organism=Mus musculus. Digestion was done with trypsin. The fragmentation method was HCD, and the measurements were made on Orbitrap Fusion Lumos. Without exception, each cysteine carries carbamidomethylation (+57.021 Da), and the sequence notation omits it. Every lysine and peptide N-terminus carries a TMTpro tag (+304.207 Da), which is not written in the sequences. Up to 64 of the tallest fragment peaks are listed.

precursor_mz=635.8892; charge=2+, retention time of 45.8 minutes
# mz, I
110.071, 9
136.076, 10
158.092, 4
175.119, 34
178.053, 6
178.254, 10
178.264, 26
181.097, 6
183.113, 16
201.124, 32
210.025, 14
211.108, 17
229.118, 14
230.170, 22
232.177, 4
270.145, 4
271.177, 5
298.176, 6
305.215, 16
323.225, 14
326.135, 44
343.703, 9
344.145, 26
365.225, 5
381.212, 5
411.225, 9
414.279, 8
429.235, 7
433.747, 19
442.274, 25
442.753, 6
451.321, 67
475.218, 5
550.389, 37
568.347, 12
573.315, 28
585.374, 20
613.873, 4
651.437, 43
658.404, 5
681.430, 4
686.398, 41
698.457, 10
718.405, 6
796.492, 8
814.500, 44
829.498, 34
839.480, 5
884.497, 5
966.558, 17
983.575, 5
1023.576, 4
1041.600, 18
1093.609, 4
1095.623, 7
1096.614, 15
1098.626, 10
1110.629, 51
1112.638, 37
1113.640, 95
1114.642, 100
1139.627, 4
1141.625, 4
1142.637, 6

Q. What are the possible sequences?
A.
1) HMLPTVLR [secure]

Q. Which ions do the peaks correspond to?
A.
imm(H) 110.071
y1-NH3 158.092
y1 175.119
y2-NH3 271.177
PTV internal 298.176
cleaved tag 305.215
a1 414.279
b5-H2O++ 433.747
b1 442.274
b5++ 442.753
y5-NH3 568.347
b2 573.315
y5 585.374
a3 658.404
y6-NH3 681.430
b3 686.398
y6 698.457
y7 829.498
b5 884.497
b6 983.575

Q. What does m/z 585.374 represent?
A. The ion at m/z 585.374 is y5, corresponding to the last 5 residues (PTVLR), charge 1+.

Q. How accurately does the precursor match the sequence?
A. Expected m/z 635.8849; deviation +6.8 ppm.

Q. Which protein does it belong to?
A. Serine/threonine-protein phosphatase 2A 65 kDa regulatory subunit A alpha isoform (Ppp2r1a, Q76MZ3), residues 520 to 527.

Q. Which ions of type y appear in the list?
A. y1, y5, y6 and y7.